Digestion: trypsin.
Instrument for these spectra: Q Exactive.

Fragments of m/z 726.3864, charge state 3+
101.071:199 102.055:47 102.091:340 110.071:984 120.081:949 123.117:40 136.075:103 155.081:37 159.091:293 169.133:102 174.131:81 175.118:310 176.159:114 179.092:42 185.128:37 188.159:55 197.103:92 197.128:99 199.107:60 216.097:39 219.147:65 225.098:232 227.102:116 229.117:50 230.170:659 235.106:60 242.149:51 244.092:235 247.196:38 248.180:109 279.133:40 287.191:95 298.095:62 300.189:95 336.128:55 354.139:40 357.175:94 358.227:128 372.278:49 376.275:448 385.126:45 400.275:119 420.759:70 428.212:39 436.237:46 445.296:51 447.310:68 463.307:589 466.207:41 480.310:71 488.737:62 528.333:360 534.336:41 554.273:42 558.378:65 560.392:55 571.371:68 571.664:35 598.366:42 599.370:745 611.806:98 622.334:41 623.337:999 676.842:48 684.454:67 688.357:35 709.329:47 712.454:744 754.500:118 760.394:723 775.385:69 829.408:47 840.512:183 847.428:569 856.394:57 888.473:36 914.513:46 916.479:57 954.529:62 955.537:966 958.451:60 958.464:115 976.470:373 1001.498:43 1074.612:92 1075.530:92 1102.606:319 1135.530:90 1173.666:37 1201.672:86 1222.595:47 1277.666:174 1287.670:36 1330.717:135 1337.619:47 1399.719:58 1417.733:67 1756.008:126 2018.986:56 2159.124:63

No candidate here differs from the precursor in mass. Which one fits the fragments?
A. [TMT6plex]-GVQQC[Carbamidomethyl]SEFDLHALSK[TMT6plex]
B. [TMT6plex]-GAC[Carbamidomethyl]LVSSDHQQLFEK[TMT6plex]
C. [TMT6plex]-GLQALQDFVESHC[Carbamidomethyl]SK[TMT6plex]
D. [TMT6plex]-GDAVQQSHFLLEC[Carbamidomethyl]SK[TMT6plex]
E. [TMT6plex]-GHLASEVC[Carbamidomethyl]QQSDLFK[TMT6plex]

Result: C, [TMT6plex]-GLQALQDFVESHC[Carbamidomethyl]SK[TMT6plex]. b and y ions that find a matching peak: 3 for A, 3 for B, 20 for C, 5 for D and 2 for E.

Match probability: 99%
Peaks accounted for: 623.337 [y3]; 110.071 [immonium H]; 955.537 [b7]; 120.081 [immonium F]; 599.370 [b4]; 712.454 [b5]; 760.394 [y4]; 230.170 [tag ion]; 463.307 [y2]; 847.428 [y5]; 376.275 [y1]; 976.470 [y6]; 528.333 [b3]; 1102.606 [b8]; 244.092 [internal QD]; 225.098 [internal SH]; 101.071 [immonium Q]; 840.512 [b6]; 1330.717 [b10]; 400.275 [b2]; 958.464 [y6-H2O]; 611.806 [y8 2+]; 287.191 [b1]; 357.175 [internal LQD]; 197.103 [internal SH-CO]; 1074.612 [a8]; 1075.530 [y7]; 1201.672 [b9]; 571.371 [a4]; 684.454 [a5]; 298.095 [internal HC[Carbamidomethyl]]; 488.737 [y6 2+]; 336.128 [internal ESH-H2O]; 242.149 [internal LQ]; 445.296 [y2-H2O]; 229.117 [internal VE]; 372.278 [a2]; 102.055 [immonium E]; 1222.595 [y8]; 829.408 [y5-H2O]; 385.126 [internal SHC[Carbamidomethyl]]; 354.139 [internal ESH]; 216.097 [internal QD-CO]; 428.212 [internal ALQD]; 185.128 [internal AL]